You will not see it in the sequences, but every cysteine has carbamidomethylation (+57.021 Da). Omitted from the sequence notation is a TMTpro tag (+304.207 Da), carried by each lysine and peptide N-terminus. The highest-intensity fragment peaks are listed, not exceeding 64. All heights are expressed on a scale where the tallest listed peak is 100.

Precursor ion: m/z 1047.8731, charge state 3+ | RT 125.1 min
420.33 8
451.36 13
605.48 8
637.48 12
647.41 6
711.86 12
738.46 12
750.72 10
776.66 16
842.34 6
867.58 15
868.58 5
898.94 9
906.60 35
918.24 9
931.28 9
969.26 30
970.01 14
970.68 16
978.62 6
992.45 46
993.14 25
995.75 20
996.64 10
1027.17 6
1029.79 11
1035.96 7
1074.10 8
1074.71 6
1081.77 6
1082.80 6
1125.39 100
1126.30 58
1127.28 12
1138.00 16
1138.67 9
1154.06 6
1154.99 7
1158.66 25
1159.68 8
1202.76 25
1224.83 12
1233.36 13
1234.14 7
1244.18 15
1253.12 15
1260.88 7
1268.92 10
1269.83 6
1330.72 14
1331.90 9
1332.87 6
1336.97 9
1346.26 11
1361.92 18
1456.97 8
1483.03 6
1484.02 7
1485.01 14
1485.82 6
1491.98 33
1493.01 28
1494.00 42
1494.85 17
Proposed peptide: DALQKEEEMEGDYQETWK
Confidence: 0.99
Modified residues: only the fixed ones
Chemical formula: C119[13C]21H216N26[15N]6O46S
Theoretical neutral mass: 3140.5794 Da
Precursor error: +5.8 ppm
Backbone bonds with an ion: 11 of 17
Source protein: Elongin-A (ELOA, Q14241)
Residues: 100-117
Taxon: Homo sapiens
Neutral mass: 3140.597 Da
Identified fragments: 420.33 b1 | 451.36 y1 | 637.48 y2 | 647.41 b6 2+ | 711.86 b7 2+ | 738.46 y3 | 776.66 b8 2+ | 867.58 y4 | 868.58 y4 isotope | 906.60 b10 2+ | 978.62 y5-NH3 | 992.45 b12 2+ | 1074.10 b13 2+ | 1138.00 b14 2+ | 1158.66 y6 | 1159.68 y6 isotope | 1202.76 b15 2+ | 1244.18 b16-H2O 2+ | 1253.12 b16 2+ | 1260.88 y15-H2O 2+ | 1330.72 y8 | 1331.90 y8 isotope | 1346.26 b17 2+ | 1361.92 y17 2+

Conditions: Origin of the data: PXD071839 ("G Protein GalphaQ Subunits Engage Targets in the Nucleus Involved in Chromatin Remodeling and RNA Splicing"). Species of origin: Homo sapiens. Conditions of this sample: strain: HEK293A; material: cells; extract: streptavidin pulldown of biotinylated proteins; multiplexed conditions: Galphaq(Q209L)-TurboID, Galphaq(wild type)-TurboID, TurboID-CaaX control. Proteolytic enzyme: trypsin. Recorded with CID fragmentation (instrument: Orbitrap Fusion). MS2 resolution: low (0.5 m/z tolerance).